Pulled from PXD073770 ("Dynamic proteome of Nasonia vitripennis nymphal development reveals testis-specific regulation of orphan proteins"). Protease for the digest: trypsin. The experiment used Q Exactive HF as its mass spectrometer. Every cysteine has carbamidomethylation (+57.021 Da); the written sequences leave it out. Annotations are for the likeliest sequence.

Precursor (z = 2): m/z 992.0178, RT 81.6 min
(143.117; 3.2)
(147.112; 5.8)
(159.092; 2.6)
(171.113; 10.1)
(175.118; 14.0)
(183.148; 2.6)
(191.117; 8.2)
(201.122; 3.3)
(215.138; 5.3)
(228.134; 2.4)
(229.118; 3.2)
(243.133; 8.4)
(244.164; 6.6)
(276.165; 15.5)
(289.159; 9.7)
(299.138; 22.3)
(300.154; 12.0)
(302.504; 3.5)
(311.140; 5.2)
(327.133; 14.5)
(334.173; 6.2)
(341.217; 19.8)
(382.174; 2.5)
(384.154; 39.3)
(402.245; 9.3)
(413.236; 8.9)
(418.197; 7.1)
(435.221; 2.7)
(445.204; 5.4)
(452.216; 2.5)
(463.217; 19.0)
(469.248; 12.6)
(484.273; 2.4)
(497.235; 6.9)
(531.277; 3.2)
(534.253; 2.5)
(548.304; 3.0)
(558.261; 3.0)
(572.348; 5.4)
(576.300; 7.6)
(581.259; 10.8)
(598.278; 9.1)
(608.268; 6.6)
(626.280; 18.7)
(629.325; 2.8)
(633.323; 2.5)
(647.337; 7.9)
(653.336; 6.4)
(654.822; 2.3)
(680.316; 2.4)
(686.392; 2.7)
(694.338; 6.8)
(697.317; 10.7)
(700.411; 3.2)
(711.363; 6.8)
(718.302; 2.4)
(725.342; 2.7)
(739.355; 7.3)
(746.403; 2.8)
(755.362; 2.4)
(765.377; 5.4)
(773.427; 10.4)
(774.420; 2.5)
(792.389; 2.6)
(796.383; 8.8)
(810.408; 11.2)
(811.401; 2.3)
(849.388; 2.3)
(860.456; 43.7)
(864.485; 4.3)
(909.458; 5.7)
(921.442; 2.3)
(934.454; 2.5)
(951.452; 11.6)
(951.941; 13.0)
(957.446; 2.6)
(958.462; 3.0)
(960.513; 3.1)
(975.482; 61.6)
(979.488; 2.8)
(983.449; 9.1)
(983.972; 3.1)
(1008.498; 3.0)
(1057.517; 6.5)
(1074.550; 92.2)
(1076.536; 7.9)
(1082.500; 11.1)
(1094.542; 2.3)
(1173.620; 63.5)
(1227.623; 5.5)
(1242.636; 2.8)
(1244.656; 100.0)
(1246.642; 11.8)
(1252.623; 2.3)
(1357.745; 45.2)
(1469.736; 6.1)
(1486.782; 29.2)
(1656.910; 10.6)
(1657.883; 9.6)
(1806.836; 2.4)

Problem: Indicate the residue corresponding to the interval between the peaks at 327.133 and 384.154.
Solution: Here the gap is 57.021, a match for glycine (G) with its residue mass of 57.021.

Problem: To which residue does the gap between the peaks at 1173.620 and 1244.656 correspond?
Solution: Gap of 71.036 observed, consistent with residue mass 71.037 for alanine (A).

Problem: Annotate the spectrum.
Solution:
mz,ion
143.117,GL-CO internal
171.113,GL internal
175.118,y_1
215.138,LE-CO internal
228.134,IN internal
243.133,LE internal
289.159,y_2
299.138,a_2
300.154,GLE internal
327.133,b_2
334.173,YGL internal
341.217,IIN internal
384.154,b_3
402.245,y_3
413.236,GLEI internal
463.217,YGLE internal
497.235,b_4
572.348,y_5
608.268,b_5-H2O
626.280,b_5
686.392,y_6
773.427,y_7
792.389,b_7-H2O
810.408,b_7
860.456,y_8
958.462,y_9-NH3
975.482,y_9
1057.517,y_10-NH3
1074.550,y_10
1173.620,y_11
1227.623,y_12-NH3
1244.656,y_12
1357.745,y_13
1486.782,y_14

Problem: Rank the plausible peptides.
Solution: YYGLEIAVVDSSNGIINR
P(correct): 0.99
Could also be: -

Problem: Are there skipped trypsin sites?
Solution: None.